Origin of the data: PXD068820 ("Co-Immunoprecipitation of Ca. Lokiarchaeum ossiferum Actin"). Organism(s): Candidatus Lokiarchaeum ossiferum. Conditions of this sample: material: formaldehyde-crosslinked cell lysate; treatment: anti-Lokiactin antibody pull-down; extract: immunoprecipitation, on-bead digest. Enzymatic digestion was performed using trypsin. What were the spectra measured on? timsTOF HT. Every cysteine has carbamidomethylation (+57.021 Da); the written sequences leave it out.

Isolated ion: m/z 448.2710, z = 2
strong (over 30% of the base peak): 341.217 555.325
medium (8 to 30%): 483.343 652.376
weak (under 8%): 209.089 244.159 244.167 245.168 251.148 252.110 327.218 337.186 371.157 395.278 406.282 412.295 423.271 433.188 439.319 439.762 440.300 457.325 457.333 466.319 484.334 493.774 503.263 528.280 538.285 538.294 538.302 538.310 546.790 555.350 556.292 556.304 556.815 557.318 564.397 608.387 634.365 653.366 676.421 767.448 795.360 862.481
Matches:
* RLGIDPPK (confident)
Precursor mass error: -1.4 ppm; Bond coverage: 4 of 7; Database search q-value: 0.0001; Source protein: VCP-like ATPase (NEF87_004010, A0ABY6HW16); Protein's organism: Candidatus Lokiarchaeum; Observed mass: 894.527 Da
What each peak is: 244.167 = y2, 327.218 = b3, 341.217 = y3, 423.271 = b4-17, 439.762 = p-17^2+, 440.300 = b4, 538.302 = b5-17, 555.325 = b5, 634.365 = b6-18, 652.376 = b6